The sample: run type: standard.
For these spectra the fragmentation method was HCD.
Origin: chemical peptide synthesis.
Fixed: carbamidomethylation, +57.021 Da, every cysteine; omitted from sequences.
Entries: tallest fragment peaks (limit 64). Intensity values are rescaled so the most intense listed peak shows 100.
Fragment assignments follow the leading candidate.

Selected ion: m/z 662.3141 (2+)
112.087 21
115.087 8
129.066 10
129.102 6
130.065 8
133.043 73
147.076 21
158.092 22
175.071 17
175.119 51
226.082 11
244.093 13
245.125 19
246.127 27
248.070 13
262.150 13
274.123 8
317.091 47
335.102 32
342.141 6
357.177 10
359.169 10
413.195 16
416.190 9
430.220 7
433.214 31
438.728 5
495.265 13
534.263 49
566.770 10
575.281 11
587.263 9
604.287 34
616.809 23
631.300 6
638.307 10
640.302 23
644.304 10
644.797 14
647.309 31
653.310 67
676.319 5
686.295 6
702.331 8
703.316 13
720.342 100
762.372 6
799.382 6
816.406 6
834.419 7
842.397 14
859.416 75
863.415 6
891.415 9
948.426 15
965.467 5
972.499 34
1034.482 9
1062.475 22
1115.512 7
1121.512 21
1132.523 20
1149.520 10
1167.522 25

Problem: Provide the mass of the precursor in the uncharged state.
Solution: 1322.614 Da, from (m/z − 1.00728) × 2.

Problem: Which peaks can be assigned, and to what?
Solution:
175.119 → y1 +R
262.150 → y2 +S
433.214 → y4 +GN
534.263 → y5 +T
720.342 → y6 +W
438.728 → y7++ +R
495.265 → y8++ +I
575.281 → y9++ +C
175.071 → b2 +SS
335.102 → b3 +C
604.287 → b5 +IR
891.415 → b7 +WT
948.426 → b8 +G
1062.475 → b9 +N
1149.520 → b10 +S
158.092 → y1-NH3
245.125 → y2-NH3
359.169 → y3-NH3
416.190 → y4-NH3
702.331 → y6-H2O
703.316 → y6-NH3
859.416 → y7-NH3
972.499 → y8-NH3
1132.523 → y9-NH3
566.770 → y9-NH3++
317.091 → b3-H2O
587.263 → b5-NH3
147.076 → a2
863.415 → a7
1034.482 → a9
1121.512 → a10
653.310 → precursor-H2O++
246.127 → internal-CI-CO
248.070 → internal-SC
274.123 → internal-CI
430.220 → internal-CIR
112.087 → R-NH3 immonium
133.043 → C(cam) immonium

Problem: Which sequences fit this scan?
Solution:
1) SSCIRWTGNSR - very strong

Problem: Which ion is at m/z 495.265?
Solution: It is y8++ at m/z 495.265: the last 8 residues (IRWTGNSR), charge 2+.